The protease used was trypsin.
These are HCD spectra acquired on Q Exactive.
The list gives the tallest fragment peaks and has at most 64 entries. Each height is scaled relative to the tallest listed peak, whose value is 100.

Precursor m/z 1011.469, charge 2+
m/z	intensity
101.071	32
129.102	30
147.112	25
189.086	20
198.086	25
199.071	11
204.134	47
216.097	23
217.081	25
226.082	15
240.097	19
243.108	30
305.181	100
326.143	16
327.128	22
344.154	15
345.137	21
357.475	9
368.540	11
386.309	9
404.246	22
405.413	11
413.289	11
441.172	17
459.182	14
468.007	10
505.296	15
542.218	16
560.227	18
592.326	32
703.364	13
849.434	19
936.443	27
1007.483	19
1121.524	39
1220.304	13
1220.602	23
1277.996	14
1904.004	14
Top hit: SEQNTNQVNASEQSTVTGK (very high, 99%)
Mods: none
Share of listed intensity explained: 84%
Cleavages seen: 15 of 18
Neutral mass: 2020.923 Da
Order not shown by the fragments: S1-E2, N6-Q7, E12-Q13
Marked peaks: 101.071 = Q immonium, 129.102 = y1-H2O, 147.112 = y1, 189.086 = a2, 198.086 = internal NT-H2O, 199.071 = b2-H2O, 204.134 = y2, 216.097 = internal NT, 217.081 = b2, 243.108 = internal QN, 305.181 = y3, 326.143 = internal QNT-H2O, 327.128 = b3-H2O, 344.154 = internal QNT, 345.137 = b3, 404.246 = y4, 441.172 = b4-H2O, 459.182 = b4, 505.296 = y5, 542.218 = b5-H2O, 560.227 = b5, 592.326 = y6, 703.364 = y7-NH3, 849.434 = y8, 936.443 = y9, 1007.483 = y10, 1121.524 = y11, 1220.602 = y12